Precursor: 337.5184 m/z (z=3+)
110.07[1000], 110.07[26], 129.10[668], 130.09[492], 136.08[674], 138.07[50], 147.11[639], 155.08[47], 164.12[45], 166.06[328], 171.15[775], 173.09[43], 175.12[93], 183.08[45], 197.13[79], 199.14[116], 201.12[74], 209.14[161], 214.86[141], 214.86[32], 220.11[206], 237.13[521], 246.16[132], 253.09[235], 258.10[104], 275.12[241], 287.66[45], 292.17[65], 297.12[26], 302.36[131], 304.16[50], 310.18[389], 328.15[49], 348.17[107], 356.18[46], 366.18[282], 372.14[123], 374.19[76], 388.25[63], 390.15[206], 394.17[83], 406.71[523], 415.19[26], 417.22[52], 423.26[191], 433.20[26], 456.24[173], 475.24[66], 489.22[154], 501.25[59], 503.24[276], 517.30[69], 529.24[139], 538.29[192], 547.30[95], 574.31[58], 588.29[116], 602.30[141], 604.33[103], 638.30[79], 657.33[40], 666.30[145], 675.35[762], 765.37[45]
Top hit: VVHHDIYK - 99%
Formula: C47H71N13O12 | Calculated mass: 1009.5345 Da | Intensity explained: 73% | Bond coverage: 7 of 7
Labelled peaks:
110.07 → imm. H
129.10 → y1-H2O
130.09 → y1-NH3
136.08 → imm. Y
147.11 → y1
171.15 → a2
199.14 → b2
237.13 → b4^2
253.09 → HD internal
275.12 → HH internal
292.17 → y2-H2O
310.18 → y2
366.18 → HDI internal
374.19 → VHH internal
390.15 → HHD internal
406.71 → y6^2
423.26 → y3
456.24 → y7^2
489.22 → VHHD internal
503.24 → HHDI internal
529.24 → HDIY internal
538.29 → y4
588.29 → b5
657.33 → y5-H2O
675.35 → y5

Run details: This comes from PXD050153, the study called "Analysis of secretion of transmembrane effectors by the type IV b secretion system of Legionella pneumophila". Material from Legionella pneumophila was analysed. The protease used was trypsin. Which instrument and fragmentation? Q Exactive and HCD.